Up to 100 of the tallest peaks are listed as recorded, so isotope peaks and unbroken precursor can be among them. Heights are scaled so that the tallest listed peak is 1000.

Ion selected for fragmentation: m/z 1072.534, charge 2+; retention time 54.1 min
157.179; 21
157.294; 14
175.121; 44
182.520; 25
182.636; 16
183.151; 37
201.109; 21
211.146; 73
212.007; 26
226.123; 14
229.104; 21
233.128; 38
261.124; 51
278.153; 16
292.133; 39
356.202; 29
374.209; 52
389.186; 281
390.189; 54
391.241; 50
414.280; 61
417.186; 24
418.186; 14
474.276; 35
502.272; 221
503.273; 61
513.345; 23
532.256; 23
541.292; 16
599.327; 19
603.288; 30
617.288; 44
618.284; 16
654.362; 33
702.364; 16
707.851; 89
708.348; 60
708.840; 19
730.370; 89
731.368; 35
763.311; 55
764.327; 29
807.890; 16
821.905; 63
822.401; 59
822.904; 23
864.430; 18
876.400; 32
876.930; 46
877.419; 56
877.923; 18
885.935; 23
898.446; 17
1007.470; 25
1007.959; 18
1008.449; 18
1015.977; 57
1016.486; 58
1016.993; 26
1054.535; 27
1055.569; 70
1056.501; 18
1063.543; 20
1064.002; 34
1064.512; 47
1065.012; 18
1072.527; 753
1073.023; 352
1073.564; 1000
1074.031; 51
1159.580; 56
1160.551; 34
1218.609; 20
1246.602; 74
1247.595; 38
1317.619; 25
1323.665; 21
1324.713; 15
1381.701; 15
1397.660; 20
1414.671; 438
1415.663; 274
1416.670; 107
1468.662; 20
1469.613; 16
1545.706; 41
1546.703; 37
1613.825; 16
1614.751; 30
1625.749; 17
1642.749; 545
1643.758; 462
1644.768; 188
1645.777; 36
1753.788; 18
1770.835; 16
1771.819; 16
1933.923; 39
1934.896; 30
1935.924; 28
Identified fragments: 175.121 y(1), 183.151 a(2), 211.146 b(2), 233.128 internal PY-CO, 261.124 internal PY, 292.133 internal YQ, 356.202 b(3)-H2O, 374.209 b(3), 389.186 internal PYQ, 390.189 internal PYQ M+1, 474.276 a(4), 502.272 b(4), 503.273 b(4) M+1, 532.256 y(5), 599.327 b(5), 603.288 y(6), 702.364 a(6), 707.851 y(14)++, 708.348 y(14)++ M+1, 730.370 b(6), 731.368 b(6) M+1, 763.311 y(7), 821.905 y(16)++, 822.401 y(16)++ M+1, 822.904 y(16)++ M+2, 876.400 y(8), 876.930 y(17)-H2O++, 877.419 y(17)-NH3++, 877.923 y(17)-NH3++ M+1, 885.935 y(17)++, 898.446 b(8), 1007.470 y(19)-NH3++, 1015.977 y(19)++, 1016.486 y(19)++ M+1, 1016.993 y(19)++ M+2, 1054.535 y(10)-H2O, 1064.002 p-NH3++, 1064.512 p-NH3++ M+1, 1065.012 p-NH3++ M+2, 1072.527 p++, 1073.023 p++ M+1, 1159.580 y(11), 1246.602 y(12), 1247.595 y(12) M+1, 1317.619 y(13), 1381.701 b(13), 1397.660 y(14)-NH3, 1414.671 y(14), 1415.663 y(14) M+1, 1416.670 y(14) M+2, 1545.706 y(15), 1546.703 y(15) M+1, 1625.749 y(16)-NH3, 1642.749 y(16), 1643.758 y(16) M+1, 1644.768 y(16) M+2, 1645.777 y(16) M+3, 1753.788 y(17)-NH3, 1770.835 y(17), 1933.923 y(18)
Sequences that fit: {"IPYQPMPASSPVIC(cam)AGGQDR": "99%"}
Modified residues: carbamidomethylation on C14
Molecular formula: C92H146N26O29S2
Backbone bonds with an ion: 14 of 19
Protein match: Poly(rC)-binding protein 1 (PCBP1, Q15365)
Location: 181-200
Measured neutral mass: 2143.053 Da
Termini: one end was not made by the enzyme
Residues the ladder does not order: S10-V12, G16-D19

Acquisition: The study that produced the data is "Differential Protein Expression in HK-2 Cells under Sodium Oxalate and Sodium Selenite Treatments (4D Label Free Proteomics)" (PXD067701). Sample from Homo sapiens. The sample: strain: HK-2; material: cells; treatment: sodium oxalate. Protease used: trypsin. Recorded with HCD fragmentation (instrument: Q Exactive).